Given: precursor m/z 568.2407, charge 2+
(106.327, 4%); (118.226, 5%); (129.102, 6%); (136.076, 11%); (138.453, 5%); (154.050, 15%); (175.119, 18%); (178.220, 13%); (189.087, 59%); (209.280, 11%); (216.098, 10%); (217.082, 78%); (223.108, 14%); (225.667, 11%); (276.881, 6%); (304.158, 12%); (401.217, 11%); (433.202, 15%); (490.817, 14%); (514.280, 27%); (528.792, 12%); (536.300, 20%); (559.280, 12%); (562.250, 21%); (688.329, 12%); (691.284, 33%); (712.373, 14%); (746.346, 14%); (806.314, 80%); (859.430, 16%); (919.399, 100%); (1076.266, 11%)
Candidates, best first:
#1 SELDEEEER 99%
Molecular formula: C44H70N12O23 | Theoretical neutral mass: 1134.4677 Da | Error: -0.7 ppm | Matched intensity: 60% | Cleavages seen: 7 of 8 | Stretches of unproven order: S1-E2
Peak assignments:
(106.327, 4%) n/a; (118.226, 5%) n/a; (129.102, 6%) n/a; (136.076, 11%) n/a; (138.453, 5%) n/a; (154.050, 15%) n/a; (175.119, 18%) y(1); (178.220, 13%) n/a; (189.087, 59%) a(2); (209.280, 11%) n/a; (216.098, 10%) n/a; (217.082, 78%) b(2); (223.108, 14%) n/a; (225.667, 11%) n/a; (276.881, 6%) n/a; (304.158, 12%) y(2); (401.217, 11%) n/a; (433.202, 15%) y(3); (490.817, 14%) n/a; (514.280, 27%) n/a; (528.792, 12%) n/a; (536.300, 20%) n/a; (559.280, 12%) n/a; (562.250, 21%) y(4); (688.329, 12%) n/a; (691.284, 33%) y(5); (712.373, 14%) n/a; (746.346, 14%) n/a; (806.314, 80%) y(6); (859.430, 16%) n/a; (919.399, 100%) y(7); (1076.266, 11%) n/a

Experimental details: Fragmentation = HCD. No biological sample was used; the peptides were synthesised.